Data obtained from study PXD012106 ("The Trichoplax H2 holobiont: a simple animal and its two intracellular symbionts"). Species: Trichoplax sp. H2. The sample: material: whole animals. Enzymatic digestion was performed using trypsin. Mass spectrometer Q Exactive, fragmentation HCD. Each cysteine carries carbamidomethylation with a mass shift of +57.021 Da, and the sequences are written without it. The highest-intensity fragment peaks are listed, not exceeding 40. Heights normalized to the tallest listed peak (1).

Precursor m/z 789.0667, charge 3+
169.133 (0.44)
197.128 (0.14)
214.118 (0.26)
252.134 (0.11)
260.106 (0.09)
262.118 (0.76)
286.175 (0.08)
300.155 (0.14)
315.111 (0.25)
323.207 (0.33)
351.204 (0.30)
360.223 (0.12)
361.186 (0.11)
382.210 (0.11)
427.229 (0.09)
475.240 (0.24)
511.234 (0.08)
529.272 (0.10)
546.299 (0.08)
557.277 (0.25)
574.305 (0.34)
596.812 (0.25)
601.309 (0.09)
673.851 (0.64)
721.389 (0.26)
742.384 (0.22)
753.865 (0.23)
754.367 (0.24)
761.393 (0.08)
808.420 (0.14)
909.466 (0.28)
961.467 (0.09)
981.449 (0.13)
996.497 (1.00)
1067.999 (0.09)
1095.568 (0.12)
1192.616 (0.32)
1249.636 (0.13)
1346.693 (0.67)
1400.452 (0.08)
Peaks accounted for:
360.223	y3
721.389	y6
808.420	y7
909.466	y8
996.497	y9
1095.568	y10
1192.616	y11
596.812	y11^2+
1249.636	y12
1346.693	y13
673.851	y13^2+
753.865	y14^2+
262.118	b2
361.186	b3
557.277	b5-17
742.384	b7-18
169.133	int PV-28
197.128	int PV
214.118	int NV
252.134	int PGP
260.106	int VC
286.175	int VSV
315.111	int CPG
351.204	int PGPV
427.229	int NVNV
754.367	y14^2+ isotope
Potential peptides:
1. FNVNVSVVCPGPVSTSFVDNVK, 99%
Modified residues: only the fixed ones
Precursor mass error: -0.0 ppm
From protein: Retinol dehydrogenase 8 (TRIADDRAFT_63470, B3RJC7)
Location: 174-195
Residues the ladder does not order: F1-N2, N4-V8, F17-D19, N20-K22